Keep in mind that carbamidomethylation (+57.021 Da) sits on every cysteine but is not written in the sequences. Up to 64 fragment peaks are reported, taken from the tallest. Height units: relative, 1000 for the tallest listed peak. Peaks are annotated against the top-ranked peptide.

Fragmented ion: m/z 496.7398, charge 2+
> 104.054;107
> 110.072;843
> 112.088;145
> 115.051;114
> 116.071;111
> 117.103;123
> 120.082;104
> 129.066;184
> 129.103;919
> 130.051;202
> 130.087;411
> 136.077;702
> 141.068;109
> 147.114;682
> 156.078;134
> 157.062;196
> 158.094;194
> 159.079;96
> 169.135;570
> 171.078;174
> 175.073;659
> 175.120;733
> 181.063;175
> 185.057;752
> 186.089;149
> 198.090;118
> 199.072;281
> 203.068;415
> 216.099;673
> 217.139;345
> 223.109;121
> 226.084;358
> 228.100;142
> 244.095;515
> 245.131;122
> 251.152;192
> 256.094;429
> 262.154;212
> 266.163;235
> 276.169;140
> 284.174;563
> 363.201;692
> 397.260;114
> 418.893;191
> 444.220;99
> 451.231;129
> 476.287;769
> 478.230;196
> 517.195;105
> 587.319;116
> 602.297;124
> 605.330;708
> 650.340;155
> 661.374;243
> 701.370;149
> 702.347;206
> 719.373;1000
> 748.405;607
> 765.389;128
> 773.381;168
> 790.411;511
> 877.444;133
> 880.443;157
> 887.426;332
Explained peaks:
175.12  y1+ +R
262.15  y2+ +S
363.20  y3+ +T
476.29  y4+ +I
605.33  y5+ +E
719.37  y6+ +N
790.41  y7+ +A
877.44  y8+ +S
203.07  b2+ +DS
517.20  b5+ +ANE
158.09  y1-NH3+
587.32  y5-H2O+
702.35  y6-NH3+
773.38  y7-NH3+
185.06  b2-H2O+
256.09  b3-H2O+
175.07  a2+
112.09  imm R-NH3
ID: DSANEITSR (near certain)
Theoretical neutral mass: 991.4571 Da; Cleavages seen: 8 of 8; Protein: CREG-like beta-barrel domain-containing protein (A0A8R2AJU3); Location: 36-44; Taxon: Bombyx mori; Precursor neutral mass: 991.465 Da

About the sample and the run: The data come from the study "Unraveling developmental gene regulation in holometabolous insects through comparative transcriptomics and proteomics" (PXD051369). The biological source of the sample is Bombyx mori. Experimental condition: material: whole animal; time: egg, freshly laid (white); stage: egg. The protein sample was treated with trypsin for digestion. Spectra were acquired by HCD fragmentation; the instrument was Orbitrap Exploris 480.